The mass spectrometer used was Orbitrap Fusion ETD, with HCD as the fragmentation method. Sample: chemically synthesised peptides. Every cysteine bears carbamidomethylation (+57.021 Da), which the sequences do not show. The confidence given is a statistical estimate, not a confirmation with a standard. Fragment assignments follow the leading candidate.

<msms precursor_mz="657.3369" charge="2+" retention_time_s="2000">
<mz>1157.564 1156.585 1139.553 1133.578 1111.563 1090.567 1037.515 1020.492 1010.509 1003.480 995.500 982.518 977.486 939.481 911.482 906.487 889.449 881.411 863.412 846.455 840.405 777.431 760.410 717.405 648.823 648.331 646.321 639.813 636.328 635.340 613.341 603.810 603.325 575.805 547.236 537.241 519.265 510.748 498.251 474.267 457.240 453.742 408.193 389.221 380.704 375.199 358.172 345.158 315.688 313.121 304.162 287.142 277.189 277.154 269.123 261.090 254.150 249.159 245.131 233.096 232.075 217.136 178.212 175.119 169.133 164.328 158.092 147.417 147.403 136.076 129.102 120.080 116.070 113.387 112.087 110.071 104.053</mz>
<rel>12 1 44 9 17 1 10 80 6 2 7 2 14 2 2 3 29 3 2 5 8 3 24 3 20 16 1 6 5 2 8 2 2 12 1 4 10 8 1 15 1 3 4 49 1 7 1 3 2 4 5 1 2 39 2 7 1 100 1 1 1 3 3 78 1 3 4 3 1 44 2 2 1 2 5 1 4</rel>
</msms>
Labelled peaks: y1 +R 175.119, y2 +E 304.162, y3 +A 375.199, y4 +V 474.267, y5++ +R 315.688, y6 +F 777.431, y6++ 389.221, y7 +E 906.487, y7++ 453.742, y8 +M 1037.515, y8++ 519.265, y9++ +I 575.805, b2 +YI 277.154, b3 +M 408.193, b4 +E 537.241, b6 +FR 840.405, b7 +V 939.481, b8 +A 1010.509, b9 +E 1139.553, y1-NH3 158.092, y3-NH3 358.172, y4-NH3 457.240, y5-NH3 613.341, y6-NH3 760.410, y6-NH3++ 380.704, y7-NH3 889.449, y8-NH3 1020.492, y8-NH3++ 510.748, y9-NH3 1133.578, a2 249.159, a7 911.482, a8 982.518, a9 1111.563, prec-H2O++ 648.331, prec-NH3++ 648.823, int(IM-CO) 217.136, int(ME-CO) 233.096, int(IM) 245.131, int(ME) 261.090, Imm-M 104.053, Imm-R-NH3 112.087, Imm-F 120.080, Imm-Y 136.076
Best match: YIMEFRVAER (very high, 99%)
Mods: none
Error: -0.4 ppm
Intensity explained: 87%
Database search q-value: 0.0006